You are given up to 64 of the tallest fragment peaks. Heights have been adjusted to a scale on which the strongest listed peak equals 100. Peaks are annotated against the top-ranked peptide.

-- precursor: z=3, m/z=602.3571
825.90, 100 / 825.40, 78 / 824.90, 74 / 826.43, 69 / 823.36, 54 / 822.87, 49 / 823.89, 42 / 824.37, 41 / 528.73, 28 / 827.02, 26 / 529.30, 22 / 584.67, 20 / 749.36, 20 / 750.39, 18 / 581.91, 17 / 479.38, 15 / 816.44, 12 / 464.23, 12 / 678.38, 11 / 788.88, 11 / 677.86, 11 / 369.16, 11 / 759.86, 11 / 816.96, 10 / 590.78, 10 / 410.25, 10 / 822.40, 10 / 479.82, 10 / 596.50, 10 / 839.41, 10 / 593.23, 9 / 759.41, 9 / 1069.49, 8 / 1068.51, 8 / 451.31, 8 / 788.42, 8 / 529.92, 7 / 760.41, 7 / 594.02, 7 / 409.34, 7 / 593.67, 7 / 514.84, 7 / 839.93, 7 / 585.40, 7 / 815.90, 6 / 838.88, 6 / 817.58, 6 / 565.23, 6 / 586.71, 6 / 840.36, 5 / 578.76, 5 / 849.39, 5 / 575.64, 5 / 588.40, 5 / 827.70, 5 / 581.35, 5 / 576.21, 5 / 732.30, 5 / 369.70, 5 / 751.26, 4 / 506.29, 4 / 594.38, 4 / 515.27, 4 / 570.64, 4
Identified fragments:
- b4^2+, 528.73
- y6, 749.36
- b3^2+, 479.38
- b9^2+, 816.44
- b7^2+, 678.38
- b1^2+, 369.16
- b8^2+, 759.86
- precursor-H2O^3+, 596.50
- y9, 1068.51
- y3, 451.31
- y4, 565.23
- y8^2+, 506.29
Best match: (tmtpro)-K(tmtpro)GYVPSNYIR (prob. 90%)
Theoretical neutral mass: 1804.0492 Da
Bond coverage: 8 of 9
Protein: Dynamin-binding protein (DNMBP, Q6XZF7)
Protein positions: 1563-1572
Precursor neutral mass: 1804.049 Da

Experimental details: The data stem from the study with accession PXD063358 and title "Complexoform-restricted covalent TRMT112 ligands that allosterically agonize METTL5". The sample was taken from Homo sapiens. Proteolysis was carried out with trypsin. Fragmentation mode: CID. Fragment masses are of low resolution, good to about 0.5 m/z.